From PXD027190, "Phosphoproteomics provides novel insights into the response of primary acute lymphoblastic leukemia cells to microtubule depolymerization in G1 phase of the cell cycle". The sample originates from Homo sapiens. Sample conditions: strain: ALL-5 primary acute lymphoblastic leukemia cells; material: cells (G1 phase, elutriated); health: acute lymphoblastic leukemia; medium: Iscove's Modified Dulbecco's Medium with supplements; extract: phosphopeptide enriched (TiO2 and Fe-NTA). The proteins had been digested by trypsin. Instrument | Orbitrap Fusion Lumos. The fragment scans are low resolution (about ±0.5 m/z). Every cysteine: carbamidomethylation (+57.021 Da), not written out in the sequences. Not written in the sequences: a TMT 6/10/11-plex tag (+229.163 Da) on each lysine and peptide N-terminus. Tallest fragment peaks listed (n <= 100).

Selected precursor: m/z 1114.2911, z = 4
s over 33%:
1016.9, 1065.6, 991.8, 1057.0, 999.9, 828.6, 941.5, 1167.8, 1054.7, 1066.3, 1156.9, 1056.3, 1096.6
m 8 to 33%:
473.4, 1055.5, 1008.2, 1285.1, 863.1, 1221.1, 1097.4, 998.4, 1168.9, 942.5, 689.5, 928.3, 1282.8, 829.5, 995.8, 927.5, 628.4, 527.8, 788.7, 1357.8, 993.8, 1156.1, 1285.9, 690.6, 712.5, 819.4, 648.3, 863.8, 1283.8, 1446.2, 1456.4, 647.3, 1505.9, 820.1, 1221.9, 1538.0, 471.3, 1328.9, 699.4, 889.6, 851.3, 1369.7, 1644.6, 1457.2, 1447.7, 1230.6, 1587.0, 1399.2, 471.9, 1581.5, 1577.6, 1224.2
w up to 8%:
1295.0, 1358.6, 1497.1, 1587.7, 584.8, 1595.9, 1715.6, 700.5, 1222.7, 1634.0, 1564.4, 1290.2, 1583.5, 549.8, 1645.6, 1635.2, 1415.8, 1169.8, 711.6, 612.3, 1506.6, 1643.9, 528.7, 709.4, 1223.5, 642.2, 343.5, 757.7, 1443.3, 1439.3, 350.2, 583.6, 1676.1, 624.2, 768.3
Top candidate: LLTAAELLLDYDTGS[Phospho]EEAEEGAESSQEPVAHTVSEPK (prob. 65%) or LLTAAELLLDYDT[Phospho]GSEEAEEGAESSQEPVAHTVSEPK (prob. 25%) or LLTAAELLLDY[Phospho]DTGSEEAEEGAESSQEPVAHTVSEPK (prob. 5%)
The fragments leave the site open.
From protein: SAM and SH3 domain-containing protein 3 (SASH3, O75995)
Protein positions: 306-342
Species: Homo sapiens
Precursor neutral mass: 4453.135 Da
Ion assignments (best match):
m/z 343.5: b1
m/z 473.4: y2
m/z 628.4: b4
m/z 689.5: y4
m/z 690.6: y4 iso1
m/z 699.4: b5
m/z 788.7: y5
m/z 828.6: b6
m/z 829.5: b6 iso1
m/z 863.1: y14²⁺
m/z 889.6: y6
m/z 927.5: y15²⁺
m/z 941.5: b7
m/z 942.5: b7 iso1
m/z 991.8: y17²⁺
m/z 1008.2: b16²⁺
m/z 1054.7: b8
m/z 1055.5: b8 iso1
m/z 1056.3: y18²⁺
m/z 1096.6: y28³⁺
m/z 1156.1: y20²⁺
m/z 1167.8: b9
m/z 1168.9: b9 iso1
m/z 1221.1: y21²⁺
m/z 1282.8: b10
m/z 1283.8: b10 iso1
m/z 1285.1: y22²⁺
m/z 1447.7: y25²⁺
m/z 1456.4: y26-H3PO4²⁺
m/z 1538.0: y27-H3PO4²⁺
m/z 1581.5: b27²⁺
m/z 1587.0: y27²⁺
m/z 1634.0: a13
m/z 1643.9: b13-H2O
m/z 1644.6: y28²⁺